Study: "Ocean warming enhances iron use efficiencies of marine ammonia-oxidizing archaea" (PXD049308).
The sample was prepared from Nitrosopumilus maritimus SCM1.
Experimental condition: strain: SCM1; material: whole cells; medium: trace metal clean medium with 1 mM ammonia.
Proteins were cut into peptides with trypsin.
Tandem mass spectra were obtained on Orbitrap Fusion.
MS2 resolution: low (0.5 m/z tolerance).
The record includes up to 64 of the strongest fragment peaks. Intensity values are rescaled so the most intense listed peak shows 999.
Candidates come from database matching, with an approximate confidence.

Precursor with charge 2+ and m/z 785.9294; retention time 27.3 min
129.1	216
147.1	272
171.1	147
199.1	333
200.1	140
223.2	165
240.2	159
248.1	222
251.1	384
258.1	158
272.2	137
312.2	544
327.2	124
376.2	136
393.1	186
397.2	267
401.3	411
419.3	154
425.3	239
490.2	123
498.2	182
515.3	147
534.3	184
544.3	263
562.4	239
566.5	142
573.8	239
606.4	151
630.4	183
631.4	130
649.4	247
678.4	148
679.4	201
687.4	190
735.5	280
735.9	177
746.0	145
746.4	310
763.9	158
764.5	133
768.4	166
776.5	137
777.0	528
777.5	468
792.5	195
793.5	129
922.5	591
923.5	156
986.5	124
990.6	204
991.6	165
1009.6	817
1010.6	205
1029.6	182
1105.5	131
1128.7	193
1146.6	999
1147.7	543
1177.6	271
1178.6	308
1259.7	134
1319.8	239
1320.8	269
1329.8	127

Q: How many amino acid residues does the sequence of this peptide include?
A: Number of residues: 14.

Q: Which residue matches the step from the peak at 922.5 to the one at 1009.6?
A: A residue mass of 87.0, that of serine (S), matches the observed gap of 87.1.

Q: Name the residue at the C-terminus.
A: Lysine, i.e. K.

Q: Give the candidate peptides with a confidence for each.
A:
* TPLIHSPTFSELTK (99%)

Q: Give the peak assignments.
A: 129.1 (y1-H2O), 147.1 (y1), 171.1 (a2), 199.1 (b2), 248.1 (y2), 312.2 (b3), 397.2 (a4), 425.3 (b4), 490.2 (y4), 534.3 (a5), 544.3 (b5-H2O), 562.4 (b5), 573.8 (y10^2), 630.4 (y11^2), 649.4 (b6), 735.5 (y13^2), 746.4 (b7), 777.0 (precursor-H2O^2), 922.5 (y8), 923.5 (y8 isotope), 1009.6 (y9), 1010.6 (y9 isotope), 1146.6 (y10), 1147.7 (y10 isotope), 1259.7 (y11)

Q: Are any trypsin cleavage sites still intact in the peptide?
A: No missed cleavages.

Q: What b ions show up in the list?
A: b2, b3, b4, b5, b6 and b7.

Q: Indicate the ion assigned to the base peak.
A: The ion y10 accounts for m/z 1146.6: the last 10 residues (HSPTFSELTK), charge 1+.